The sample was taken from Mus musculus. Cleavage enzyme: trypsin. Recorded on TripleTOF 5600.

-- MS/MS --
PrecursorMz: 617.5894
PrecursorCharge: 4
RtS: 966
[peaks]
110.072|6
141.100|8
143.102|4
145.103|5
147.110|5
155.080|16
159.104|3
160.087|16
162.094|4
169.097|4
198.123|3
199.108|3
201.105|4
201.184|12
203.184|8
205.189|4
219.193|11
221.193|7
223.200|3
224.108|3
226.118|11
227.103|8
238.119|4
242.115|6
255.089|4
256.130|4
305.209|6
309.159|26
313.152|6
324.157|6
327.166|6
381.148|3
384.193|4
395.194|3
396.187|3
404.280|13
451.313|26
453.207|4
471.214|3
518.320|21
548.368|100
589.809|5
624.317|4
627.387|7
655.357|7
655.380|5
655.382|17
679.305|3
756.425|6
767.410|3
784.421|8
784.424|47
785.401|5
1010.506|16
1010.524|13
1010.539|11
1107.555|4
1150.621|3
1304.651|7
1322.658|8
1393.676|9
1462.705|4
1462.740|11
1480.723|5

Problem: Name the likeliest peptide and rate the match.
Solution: (itraq8)-VNHEPEPASGASPGATIPK(itraq8)
Certainty: 99%

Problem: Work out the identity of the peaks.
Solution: 451.313 (y1) | 548.368 (y2) | 404.280 (b1) | 518.320 (b2) | 655.382 (b3) | 784.424 (b4) | 1010.524 (b6) | 1107.555 (b7) | 589.809 (b8^2) | 1322.658 (b10) | 1393.676 (b11) | 1480.723 (b12) | 767.410 (b4-17) | 624.317 (b9-18^2) | 1304.651 (b10-18) | 1462.740 (b12-18) | 627.387 (a3) | 756.425 (a4) | 155.080 (int. PG) | 169.097 (int. PA) | 199.108 (int. EP-28) | 226.118 (int. PGA) | 227.103 (int. EP) | 238.119 (int. PAS-18) | 242.115 (int. SPG) | 256.130 (int. PAS) | 313.152 (int. PASG) | 327.166 (int. PGAT) | 381.148 (int. NHE) | 471.214 (int. PASGAS) | 110.072 (imm(H)) | 305.209 (whole tag)

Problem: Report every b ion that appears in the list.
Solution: b1, b2, b3, b4, b6, b7, b8, b10, b11 and b12.

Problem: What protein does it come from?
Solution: Myc box-dependent-interacting protein 1 (Bin1, O08539), residues 313 to 331.